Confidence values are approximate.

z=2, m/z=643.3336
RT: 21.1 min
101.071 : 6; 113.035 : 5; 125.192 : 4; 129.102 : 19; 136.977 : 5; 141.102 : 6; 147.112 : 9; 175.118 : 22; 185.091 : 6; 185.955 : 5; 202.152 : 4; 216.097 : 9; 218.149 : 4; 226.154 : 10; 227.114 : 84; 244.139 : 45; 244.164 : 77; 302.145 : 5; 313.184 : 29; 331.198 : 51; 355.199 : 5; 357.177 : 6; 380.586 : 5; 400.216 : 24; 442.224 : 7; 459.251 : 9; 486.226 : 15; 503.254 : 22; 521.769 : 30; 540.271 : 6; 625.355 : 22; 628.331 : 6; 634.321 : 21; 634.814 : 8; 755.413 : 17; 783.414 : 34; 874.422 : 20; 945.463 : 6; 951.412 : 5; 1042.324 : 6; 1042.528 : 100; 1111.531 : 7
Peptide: SRPAGGSAVPSSGR (fairly confident, 90%)
Error: -0.6 ppm
Share of listed intensity explained: 57%
Bond coverage: 5 of 13
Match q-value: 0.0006
Organism: Homo sapiens
Precursor neutral mass: 1284.653 Da
Order not fixed by the main ion series: S1-R2, G5-V9, P10-G13
Peak assignments: 175.118: y1 | 185.091: int(PS) | 216.097: int(GSA) | 227.114: b2-17 | 244.139: b2 | 302.145: y3-17 | 486.226: y5-17 | 503.254: y5 | 521.769: y12(2+) | 634.321: precursor-18(2+) | 634.814: precursor-17(2+) | 755.413: a9 | 783.414: b9 | 874.422: y10 | 945.463: y11 | 1042.528: y12 | 1111.531: b13

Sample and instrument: The sample was sourced from Homo sapiens. The sample: run type: fraction series; material: kidney cortex biopsy, pooled; fraction: gel slice 06. Enzyme: trypsin. Tandem mass spectra were obtained on Q Exactive HF.